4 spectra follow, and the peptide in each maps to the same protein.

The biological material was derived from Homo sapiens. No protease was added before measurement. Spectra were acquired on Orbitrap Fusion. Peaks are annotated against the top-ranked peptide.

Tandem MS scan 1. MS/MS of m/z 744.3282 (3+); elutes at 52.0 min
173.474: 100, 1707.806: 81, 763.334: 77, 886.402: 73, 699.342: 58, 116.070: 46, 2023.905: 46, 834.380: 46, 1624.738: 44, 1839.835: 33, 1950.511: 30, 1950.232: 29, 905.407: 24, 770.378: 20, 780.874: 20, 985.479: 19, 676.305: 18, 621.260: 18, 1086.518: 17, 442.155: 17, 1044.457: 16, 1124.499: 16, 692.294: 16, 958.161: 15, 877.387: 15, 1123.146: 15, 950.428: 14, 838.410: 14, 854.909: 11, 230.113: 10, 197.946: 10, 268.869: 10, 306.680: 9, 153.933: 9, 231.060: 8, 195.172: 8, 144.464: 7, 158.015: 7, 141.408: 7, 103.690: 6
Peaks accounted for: 116.07: y1; 676.31: y5; 763.33: y6; 834.38: y7; 905.41: y8; 1624.74: y14; 886.40: y15²⁺; 950.43: y16²⁺; 231.06: b2; 1124.50: b9; 1839.84: b16; 699.34: y6-CH4SO; 770.38: y7-CH4SO; 1707.81: y15-CH4SO; 877.39: y15-H2O²⁺; 442.16: b4-H2O; 230.11: internal TQ
Leading candidate: DDTQFVRFDSDAASQRM(ox)EP (99%)

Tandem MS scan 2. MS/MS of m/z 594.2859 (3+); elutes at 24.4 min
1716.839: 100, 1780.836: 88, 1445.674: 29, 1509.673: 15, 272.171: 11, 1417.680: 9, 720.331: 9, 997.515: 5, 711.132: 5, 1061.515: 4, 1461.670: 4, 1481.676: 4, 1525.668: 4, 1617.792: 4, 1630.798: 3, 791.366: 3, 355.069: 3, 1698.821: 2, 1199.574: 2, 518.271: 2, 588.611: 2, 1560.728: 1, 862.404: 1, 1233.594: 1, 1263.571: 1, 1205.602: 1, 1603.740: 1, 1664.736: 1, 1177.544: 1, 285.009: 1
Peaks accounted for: 272.17: y2; 1061.52: y9; 1263.57: y11; 1525.67: y13; 518.27: b4; 720.33: b6; 791.37: b7; 862.40: b8; 1233.59: b11; 1509.67: b13; 997.52: y9-CH4SO; 1199.57: y11-CH4SO; 1461.67: y13-CH4SO; 1664.74: y14-NH3; 1445.67: b13-CH4SO; 1205.60: a11; 1481.68: a13; 588.61: precursor-NH3³⁺; 1780.84: precursor
Leading candidate: VRFDSDAASQRM(ox)EPR (99%)

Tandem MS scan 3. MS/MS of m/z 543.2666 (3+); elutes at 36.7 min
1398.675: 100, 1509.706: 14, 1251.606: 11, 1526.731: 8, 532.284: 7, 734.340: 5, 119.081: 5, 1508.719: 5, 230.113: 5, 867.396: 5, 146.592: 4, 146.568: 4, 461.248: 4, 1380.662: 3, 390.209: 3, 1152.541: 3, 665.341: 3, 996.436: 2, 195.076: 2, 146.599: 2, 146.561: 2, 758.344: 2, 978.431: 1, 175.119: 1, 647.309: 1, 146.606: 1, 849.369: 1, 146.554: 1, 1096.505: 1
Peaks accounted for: 175.12: y1; 390.21: y3; 461.25: y4; 532.28: y5; 647.31: y6; 734.34: y7; 849.37: y8; 996.44: y9; 1152.54: y10; 1251.61: y11; 1398.68: y12; 1526.73: y13; 230.11: b2; 1096.51: b9; 978.43: y9-H2O; 1380.66: y12-H2O; 1508.72: y13-H2O; 1509.71: y13-NH3
Leading candidate: TQFVRFDSDAASQR (99%)

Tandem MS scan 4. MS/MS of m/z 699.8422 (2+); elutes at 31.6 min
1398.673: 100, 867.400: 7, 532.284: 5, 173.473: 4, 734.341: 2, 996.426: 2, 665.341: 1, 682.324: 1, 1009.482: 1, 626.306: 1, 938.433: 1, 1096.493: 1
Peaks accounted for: 532.28: y5; 734.34: y7; 996.43: y9; 626.31: y11²⁺; 665.34: b5; 867.40: b7; 938.43: b8; 1009.48: b9; 1096.49: b10; 1398.67: precursor
Leading candidate: FVRFDSDAASQR (99%)

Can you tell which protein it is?
HLA class I histocompatibility antigen, A alpha chain (HLA-A, P04439).

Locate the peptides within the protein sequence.
DDTQFVRFDSDAASQRMEP (53-71), TQFVRFDSDAASQR (55-68), FVRFDSDAASQR (57-68), VRFDSDAASQRMEPR (58-72).

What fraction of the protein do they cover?
Of the 365 residues in the protein, the peptides cover 20, or 5%.